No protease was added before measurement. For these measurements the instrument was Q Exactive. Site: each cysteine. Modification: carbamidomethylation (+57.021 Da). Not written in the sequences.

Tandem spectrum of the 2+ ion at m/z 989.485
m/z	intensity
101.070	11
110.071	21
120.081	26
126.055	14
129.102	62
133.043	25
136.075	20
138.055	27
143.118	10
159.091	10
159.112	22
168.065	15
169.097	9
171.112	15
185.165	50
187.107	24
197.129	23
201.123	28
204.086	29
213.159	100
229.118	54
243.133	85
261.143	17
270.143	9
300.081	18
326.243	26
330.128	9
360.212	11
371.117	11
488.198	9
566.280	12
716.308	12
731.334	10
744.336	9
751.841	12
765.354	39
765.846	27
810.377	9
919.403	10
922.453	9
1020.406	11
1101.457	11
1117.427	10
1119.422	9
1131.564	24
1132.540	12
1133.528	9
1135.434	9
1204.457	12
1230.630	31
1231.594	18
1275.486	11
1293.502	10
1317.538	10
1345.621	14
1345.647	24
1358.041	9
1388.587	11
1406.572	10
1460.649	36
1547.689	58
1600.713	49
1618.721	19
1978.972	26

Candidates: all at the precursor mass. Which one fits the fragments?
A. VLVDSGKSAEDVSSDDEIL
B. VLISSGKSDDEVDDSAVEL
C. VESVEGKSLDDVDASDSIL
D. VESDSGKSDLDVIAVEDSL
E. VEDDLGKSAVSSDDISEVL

Candidate B, VLISSGKSDDEVDDSAVEL.

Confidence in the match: probable
Peak identities: 261.143 -> y2, 360.212 -> y3, 213.159 -> b2, 326.243 -> b3, 1131.564 -> b11, 566.280 -> b11^2, 1230.630 -> b12, 1345.647 -> b13, 1460.649 -> b14, 1547.689 -> b15, 1618.721 -> b16, 243.133 -> y2-H2O, 765.354 -> b15-H2O^2, 765.846 -> b15-NH3^2, 1600.713 -> b16-H2O, 185.165 -> a2, 143.118 -> AV-CO internal, 171.112 -> AV internal, 201.123 -> IS internal, 229.118 -> EV internal, 330.128 -> VDD internal